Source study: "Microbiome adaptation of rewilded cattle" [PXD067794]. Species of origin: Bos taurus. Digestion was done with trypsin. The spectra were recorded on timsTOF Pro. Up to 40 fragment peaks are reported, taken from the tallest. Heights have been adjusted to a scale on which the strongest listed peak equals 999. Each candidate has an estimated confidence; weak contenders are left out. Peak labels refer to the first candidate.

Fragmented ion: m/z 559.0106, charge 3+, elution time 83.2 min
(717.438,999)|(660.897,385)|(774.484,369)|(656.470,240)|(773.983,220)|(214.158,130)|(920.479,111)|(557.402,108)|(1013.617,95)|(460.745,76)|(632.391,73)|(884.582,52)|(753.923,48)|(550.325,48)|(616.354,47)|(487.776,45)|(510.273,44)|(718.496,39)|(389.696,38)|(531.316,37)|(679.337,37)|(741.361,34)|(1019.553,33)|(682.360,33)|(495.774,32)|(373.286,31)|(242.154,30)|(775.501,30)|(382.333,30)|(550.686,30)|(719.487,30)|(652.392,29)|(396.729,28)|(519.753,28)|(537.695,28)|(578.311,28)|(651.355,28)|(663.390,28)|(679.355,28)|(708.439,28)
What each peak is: y3 +LLK 373.29, y5 +LA 557.40, y6 +V 656.47, y8 +EV 884.58, y9 +E 1013.62, y11^2 +HL 632.39, y12^2 +G 660.90, y13^2 +L 717.44, y14^2 +L 773.98, b2 +[Carbamidomethyl]-AL 242.15, b8 920.48, b8^2 460.75, b9 +V 1019.55, b9^2 510.27, b11^2 +VL 616.35, y12-17^2 652.39, y13-18^2 708.44, a2 214.16, y14^2 iso1 774.48
Candidate: [Carbamidomethyl]-ALLGHLEEVVLALLK 0.85; other 0.15
Mods: carbamidomethylation on the N-terminus
Formula: C78H135N19O21
Calculated monoisotopic mass: 1674.0080 Da
Precursor error: +1.2 ppm
Bonds covered: 11 of 14